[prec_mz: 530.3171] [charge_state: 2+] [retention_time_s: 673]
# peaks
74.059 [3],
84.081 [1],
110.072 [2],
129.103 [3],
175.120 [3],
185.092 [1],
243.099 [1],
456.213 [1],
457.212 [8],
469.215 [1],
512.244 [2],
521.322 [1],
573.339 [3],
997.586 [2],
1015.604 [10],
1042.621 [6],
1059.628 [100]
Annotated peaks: 175.120 -> y1 +R | 573.339 -> y5 | 185.092 -> b2-H2O | 74.059 -> a1 | 1059.628 -> precursor | 84.081 -> imm. K-NH3
ID: TTKRPVTTR, probability 0.90
Modifications: none
Chemical formula: C44H82N16O14
Calculated mass: 1058.6196 Da
Cleavages seen: 2 of 8
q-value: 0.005
Protein match: CD99 antigen-like protein 2 (CD99L2, Q8TCZ2)
Species: Homo sapiens
Neutral mass: 1058.620 Da

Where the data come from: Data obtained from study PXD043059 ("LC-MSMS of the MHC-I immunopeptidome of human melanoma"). Sample origin: Homo sapiens. Experimental condition: extract: MHC class I immunoprecipitated peptides. Which protease was used? None; the peptides were measured undigested. Note that the instrument was orbitrap.